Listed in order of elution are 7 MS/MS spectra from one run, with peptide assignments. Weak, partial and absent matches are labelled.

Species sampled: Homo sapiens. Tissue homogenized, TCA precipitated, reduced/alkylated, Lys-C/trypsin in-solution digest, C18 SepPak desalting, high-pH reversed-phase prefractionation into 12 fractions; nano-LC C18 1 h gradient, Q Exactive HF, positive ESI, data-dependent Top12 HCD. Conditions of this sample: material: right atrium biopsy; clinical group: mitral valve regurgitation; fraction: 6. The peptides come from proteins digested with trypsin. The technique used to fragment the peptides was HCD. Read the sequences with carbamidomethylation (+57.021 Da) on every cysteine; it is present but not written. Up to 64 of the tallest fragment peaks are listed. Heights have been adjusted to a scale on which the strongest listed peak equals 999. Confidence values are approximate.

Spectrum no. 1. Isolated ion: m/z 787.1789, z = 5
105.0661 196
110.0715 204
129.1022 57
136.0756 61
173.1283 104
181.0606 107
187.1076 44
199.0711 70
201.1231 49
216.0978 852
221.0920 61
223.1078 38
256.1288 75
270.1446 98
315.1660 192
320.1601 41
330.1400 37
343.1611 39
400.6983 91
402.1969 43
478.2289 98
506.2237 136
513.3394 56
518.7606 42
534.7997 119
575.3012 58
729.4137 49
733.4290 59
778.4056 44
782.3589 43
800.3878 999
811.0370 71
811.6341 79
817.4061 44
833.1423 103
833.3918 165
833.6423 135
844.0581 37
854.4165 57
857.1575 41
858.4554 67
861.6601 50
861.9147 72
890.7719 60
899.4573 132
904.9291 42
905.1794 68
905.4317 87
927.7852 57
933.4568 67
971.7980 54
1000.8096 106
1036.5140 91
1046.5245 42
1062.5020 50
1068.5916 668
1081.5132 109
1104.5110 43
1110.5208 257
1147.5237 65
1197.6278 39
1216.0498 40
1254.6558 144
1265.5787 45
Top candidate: SQVSSISGGQSDQGYGSKDELIKDDAEIHVPEEQAAR picked at isotope +1 (90%)
Modifications: none
Observed mass: 3930.858 Da (M+1 peak)
Explained peaks: 800.3878 is y7; 216.0978 is b2; 1110.5208 is y31³⁺; 110.0715 is immonium H; 315.1660 is b3; 899.4573 is y8; 1081.5132 is y30³⁺; 1000.8096 is y27³⁺; 173.1283 is int SI-CO; 400.6983 is y7²⁺; 1036.5140 is y9; 199.0711 is b2-NH3; 933.4568 is y25³⁺; 136.0756 is immonium Y; 221.0920 is int GY; 890.7719 is y24³⁺; 575.3012 is y10²⁺; 854.4165 is y15²⁺; 971.7980 is y26³⁺; 1062.5020 is y29³⁺; 201.1231 is int SI; 817.4061 is y22³⁺; 187.1076 is int VS; 402.1969 is b4; 518.7606 is y9²⁺; 330.1400 is int SGGQ

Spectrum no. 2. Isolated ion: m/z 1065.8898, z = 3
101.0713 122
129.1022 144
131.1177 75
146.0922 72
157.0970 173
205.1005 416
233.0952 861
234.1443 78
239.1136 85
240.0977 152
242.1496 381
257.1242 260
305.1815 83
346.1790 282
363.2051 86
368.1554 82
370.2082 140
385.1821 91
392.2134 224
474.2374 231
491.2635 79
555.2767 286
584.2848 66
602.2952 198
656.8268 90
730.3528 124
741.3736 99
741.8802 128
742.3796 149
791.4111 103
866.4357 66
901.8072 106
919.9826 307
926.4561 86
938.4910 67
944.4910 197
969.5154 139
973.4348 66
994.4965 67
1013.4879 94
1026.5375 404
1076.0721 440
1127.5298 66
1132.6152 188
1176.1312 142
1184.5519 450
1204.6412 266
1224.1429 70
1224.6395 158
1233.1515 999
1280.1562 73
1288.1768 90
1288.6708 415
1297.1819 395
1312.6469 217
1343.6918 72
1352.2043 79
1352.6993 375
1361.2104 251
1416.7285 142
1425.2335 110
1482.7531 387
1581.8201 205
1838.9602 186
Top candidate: TMIQQQGGSIVNVGSIVGLKGNSGQSVYSASK picked at isotope +1 (99%)
Modifications: none
Observed mass: 3194.648 Da (M+1 peak)
Explained peaks: 1233.1515 is y26²⁺; 233.0952 is b2; 1184.5519 is y12; 1076.0721 is y22²⁺; 205.1005 is a2; 1288.6708 is y27-NH3²⁺; 1026.5375 is y21²⁺; 1297.1819 is y27²⁺; 1482.7531 is y15; 242.1496 is int IQ; 1352.6993 is y28-NH3²⁺; 919.9826 is y19²⁺; 555.2767 is y5; 346.1790 is b3; 1204.6412 is y25²⁺; 257.1242 is int QQ; 1361.2104 is y28²⁺; 474.2374 is b4; 392.2134 is y4; 1312.6469 is y13; 1581.8201 is y16; 602.2952 is b5; 1132.6152 is y23²⁺; 1838.9602 is y19; 157.0970 is int VG; 1224.6395 is y26-NH3²⁺; 742.3796 is y15²⁺ isotope; 129.1022 is y1-H2O; 1416.7285 is y29-NH3²⁺; 1176.1312 is y24²⁺; 370.2082 is int IQQ; 969.5154 is y20²⁺; 741.8802 is y15²⁺; 730.3528 is b6; 101.0713 is immonium Q; 1425.2335 is y29²⁺; 791.4111 is y16²⁺; 741.3736 is y7; 1013.4879 is y10; 385.1821 is int QQQ; 1288.1768 is y27-H2O²⁺; 656.8268 is y13²⁺; 926.4561 is y9; 305.1815 is y3; 1352.2043 is y28-H2O²⁺; 234.1443 is y2; 1224.1429 is y26-H2O²⁺; 1127.5298 is y11; 584.2848 is b5-H2O

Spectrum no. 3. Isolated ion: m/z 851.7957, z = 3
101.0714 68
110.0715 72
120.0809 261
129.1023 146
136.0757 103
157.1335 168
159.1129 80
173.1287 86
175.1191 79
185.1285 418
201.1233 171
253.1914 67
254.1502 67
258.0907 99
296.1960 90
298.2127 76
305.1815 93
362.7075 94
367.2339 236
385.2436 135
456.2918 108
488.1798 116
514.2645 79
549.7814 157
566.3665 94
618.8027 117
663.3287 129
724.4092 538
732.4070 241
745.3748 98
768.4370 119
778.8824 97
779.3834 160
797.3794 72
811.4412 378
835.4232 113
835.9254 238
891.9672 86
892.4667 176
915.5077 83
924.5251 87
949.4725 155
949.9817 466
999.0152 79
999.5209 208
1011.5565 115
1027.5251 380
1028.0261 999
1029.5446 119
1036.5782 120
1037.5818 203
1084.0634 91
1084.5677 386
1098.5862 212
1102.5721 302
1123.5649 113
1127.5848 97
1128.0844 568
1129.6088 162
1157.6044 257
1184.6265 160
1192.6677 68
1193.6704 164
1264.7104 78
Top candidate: LALSLGVDIISSVQRPHCSNVSAK picked at isotope +2 (90%)
Modifications: only the fixed ones
Observed mass: 2552.365 Da (M+2 peak)
Explained peaks: 1028.0261 is y19²⁺ isotope; 1128.0844 is y21²⁺ isotope; 949.9817 is y17²⁺ isotope; 185.1285 is b2; 1084.5677 is y20²⁺ isotope; 1027.5251 is y19²⁺; 835.9254 is y15²⁺ isotope; 367.2339 is b4-H2O; 999.5209 is y18²⁺ isotope; 892.4667 is y16²⁺ isotope; 201.1233 is y2-NH3; 157.1335 is a2; 779.3834 is y14²⁺ isotope; 949.4725 is y17²⁺; 129.1023 is y1-H2O; 385.2436 is b4; 768.4370 is b15-NH3²⁺; 835.4232 is y15²⁺; 778.8824 is y14²⁺; 1127.5848 is y21²⁺; 305.1815 is y3; 1084.0634 is y20²⁺; 891.9672 is y16²⁺; 999.0152 is y18²⁺; 298.2127 is b3; 110.0715 is immonium H; 101.0714 is immonium Q

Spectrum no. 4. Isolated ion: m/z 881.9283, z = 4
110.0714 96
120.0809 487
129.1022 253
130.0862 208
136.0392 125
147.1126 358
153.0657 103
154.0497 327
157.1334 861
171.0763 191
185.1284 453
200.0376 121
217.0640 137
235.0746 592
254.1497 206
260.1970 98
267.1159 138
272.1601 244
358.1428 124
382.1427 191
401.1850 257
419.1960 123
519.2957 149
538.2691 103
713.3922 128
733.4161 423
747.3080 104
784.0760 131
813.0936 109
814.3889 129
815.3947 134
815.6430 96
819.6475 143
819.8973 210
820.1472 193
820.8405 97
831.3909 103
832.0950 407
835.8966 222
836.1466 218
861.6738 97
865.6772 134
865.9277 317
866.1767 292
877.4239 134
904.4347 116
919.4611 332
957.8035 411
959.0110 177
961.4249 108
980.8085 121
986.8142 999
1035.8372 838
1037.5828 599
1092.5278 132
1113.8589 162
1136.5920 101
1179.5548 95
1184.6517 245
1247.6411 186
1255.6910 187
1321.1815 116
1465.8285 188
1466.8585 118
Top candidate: ALSM(ox)FSDDFGSFMRPHSEPLAFPARPGGAGNIK picked at isotope +1 (98%)
Modifications: oxidation on M4
Observed mass: 3523.684 Da (M+1 peak)
Explained peaks: 986.8142 is y28³⁺; 157.1334 is a2; 1035.8372 is y29³⁺; 1037.5828 is y11; 235.0746 is int SM(ox); 120.0809 is immonium F; 185.1284 is b2; 733.4161 is y15²⁺; 957.8035 is y27³⁺; 832.0950 is y24³⁺; 147.1126 is y1; 919.4611 is y26³⁺; 865.9277 is precursor-CH4SO⁴⁺ isotope; 866.1767 is precursor-CH4SO⁴⁺ 2nd isotope; 401.1850 is b4-H2O; 129.1022 is y1-H2O; 1184.6517 is y12; 272.1601 is b3; 130.0862 is y1-NH3; 254.1497 is b3-H2O; 382.1427 is int SM(ox)F; 1465.8285 is y15; 1255.6910 is y13; 1247.6411 is y24²⁺; 1113.8589 is y31³⁺; 519.2957 is y11²⁺; 217.0640 is int SM(ox)-H2O; 865.6772 is precursor-CH4SO⁴⁺; 877.4239 is precursor-NH3⁴⁺; 784.0760 is y22³⁺; 713.3922 is y8; 419.1960 is b4; 1321.1815 is y25²⁺; 813.0936 is y23³⁺; 260.1970 is y2; 110.0714 is immonium H

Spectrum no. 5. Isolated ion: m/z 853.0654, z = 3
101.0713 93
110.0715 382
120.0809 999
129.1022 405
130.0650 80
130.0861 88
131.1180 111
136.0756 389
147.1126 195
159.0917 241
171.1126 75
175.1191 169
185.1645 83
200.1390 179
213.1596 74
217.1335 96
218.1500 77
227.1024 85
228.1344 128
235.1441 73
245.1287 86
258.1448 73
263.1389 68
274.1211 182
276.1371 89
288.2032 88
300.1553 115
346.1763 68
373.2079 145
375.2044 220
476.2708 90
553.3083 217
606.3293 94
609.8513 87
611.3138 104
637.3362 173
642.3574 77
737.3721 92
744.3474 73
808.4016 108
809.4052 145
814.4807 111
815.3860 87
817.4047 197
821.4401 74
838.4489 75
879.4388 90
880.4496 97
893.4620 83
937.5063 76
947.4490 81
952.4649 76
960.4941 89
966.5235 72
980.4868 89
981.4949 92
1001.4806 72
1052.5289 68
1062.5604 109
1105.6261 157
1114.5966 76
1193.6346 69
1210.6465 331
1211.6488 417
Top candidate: DAIYKEFSFHNFNQAFGFMSR picked at isotope +1 (55%)
Observed mass: 2556.174 Da (M+1 peak)
Explained peaks: 120.0809 is immonium F; 136.0756 is immonium Y; 110.0715 is immonium H; 175.1191 is y1; 300.1553 is b3; 101.0713 is immonium Q; 815.3860 is y7; 245.1287 is y2-NH3; 744.3474 is y6

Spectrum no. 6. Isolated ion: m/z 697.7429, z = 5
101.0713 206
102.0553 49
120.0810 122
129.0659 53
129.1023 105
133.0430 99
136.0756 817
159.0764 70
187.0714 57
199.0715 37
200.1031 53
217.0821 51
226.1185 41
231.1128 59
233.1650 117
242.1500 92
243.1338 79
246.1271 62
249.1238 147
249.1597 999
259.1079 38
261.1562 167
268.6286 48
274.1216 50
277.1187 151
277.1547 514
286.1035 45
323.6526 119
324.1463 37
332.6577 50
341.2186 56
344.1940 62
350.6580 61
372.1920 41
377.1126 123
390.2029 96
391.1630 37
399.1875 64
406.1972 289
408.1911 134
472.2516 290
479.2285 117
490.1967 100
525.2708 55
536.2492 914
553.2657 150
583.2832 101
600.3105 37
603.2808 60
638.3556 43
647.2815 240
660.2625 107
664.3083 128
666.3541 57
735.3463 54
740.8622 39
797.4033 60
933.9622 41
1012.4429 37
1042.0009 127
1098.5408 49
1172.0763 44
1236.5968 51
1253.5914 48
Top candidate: YLEFISECIIQVLQSKHPGDFGADAQGAM(ox)NK picked at isotope +2 (90%)
Modifications: oxidation on M29
Observed mass: 3483.678 Da (M+2 peak)
Explained peaks: 249.1597 is a2; 536.2492 is y5; 136.0756 is immonium Y; 277.1547 is b2; 472.2516 is y5-CH4SO; 406.1972 is b3; 647.2815 is y6-NH3; 101.0713 is immonium Q; 261.1562 is y2; 277.1187 is int EF; 553.2657 is b4; 249.1238 is int EF-CO; 408.1911 is y3; 664.3083 is y6; 377.1126 is int SEC; 120.0810 is immonium F; 479.2285 is y4; 129.1023 is y1-H2O; 490.1967 is int ISEC; 133.0430 is immonium C(cam); 390.2029 is int LEF; 242.1500 is int IQ; 243.1338 is int LE; 159.0764 is int AD-CO; 344.1940 is y3-CH4SO; 246.1271 is int CI-CO; 187.0714 is int AD; 666.3541 is b5; 341.2186 is int IQV; 525.2708 is a4; 735.3463 is y7; 129.0659 is int GA; 200.1031 is int AQ; 217.0821 is int SE; 332.6577 is y6²⁺; 274.1216 is int CI; 102.0553 is immonium E; 268.6286 is y5²⁺; 638.3556 is a5; 372.1920 is int LEF-H2O; 259.1079 is int EF-H2O; 199.0715 is int SE-H2O; 391.1630 is y3-NH3; 324.1463 is y6-NH3²⁺; 600.3105 is y6-CH4SO

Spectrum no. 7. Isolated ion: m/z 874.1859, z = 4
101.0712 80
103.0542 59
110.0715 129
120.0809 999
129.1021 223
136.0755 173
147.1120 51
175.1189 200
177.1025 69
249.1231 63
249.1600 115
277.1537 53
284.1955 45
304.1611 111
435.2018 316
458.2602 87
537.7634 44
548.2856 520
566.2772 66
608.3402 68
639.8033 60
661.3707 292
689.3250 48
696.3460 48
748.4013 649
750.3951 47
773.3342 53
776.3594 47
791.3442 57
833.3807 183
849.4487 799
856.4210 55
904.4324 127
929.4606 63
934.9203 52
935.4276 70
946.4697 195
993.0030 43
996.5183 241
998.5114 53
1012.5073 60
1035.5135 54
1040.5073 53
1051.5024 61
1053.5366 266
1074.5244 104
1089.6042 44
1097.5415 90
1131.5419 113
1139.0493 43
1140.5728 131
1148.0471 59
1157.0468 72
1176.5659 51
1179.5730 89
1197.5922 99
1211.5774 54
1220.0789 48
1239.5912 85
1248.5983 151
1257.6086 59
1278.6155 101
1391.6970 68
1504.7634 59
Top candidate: KLTDACSGLQGFLIFHSFGGGTGSGFTSLLMER picked at isotope +2 (99%)
Modifications: only the fixed ones
Observed mass: 3492.714 Da (M+2 peak)
Explained peaks: 120.0809 is immonium F; 849.4487 is y7; 748.4013 is y6; 548.2856 is y4; 435.2018 is y3; 661.3707 is y5; 1053.5366 is y9; 996.5183 is y8; 175.1189 is y1; 946.4697 is b9; 833.3807 is b8; 1248.5983 is b25²⁺; 1140.5728 is y10; 110.0715 is immonium H; 1131.5419 is b11; 304.1611 is y2; 1074.5244 is b10; 1278.6155 is b12; 1197.5922 is y11; 1097.5415 is b21²⁺; 1179.5730 is y11-H2O; 458.2602 is b4; 1239.5912 is b25-H2O²⁺; 101.0712 is immonium Q; 1391.6970 is b13; 566.2772 is b11²⁺; 929.4606 is b17-H2O²⁺; 249.1231 is int FT; 639.8033 is b12²⁺; 1504.7634 is b14; 1211.5774 is b24-NH3²⁺; 1040.5073 is b19²⁺; 1176.5659 is b23²⁺; 689.3250 is b6; 696.3460 is b13²⁺; 1220.0789 is b24²⁺; 776.3594 is b7; 537.7634 is b10²⁺; 1139.0493 is b22-H2O²⁺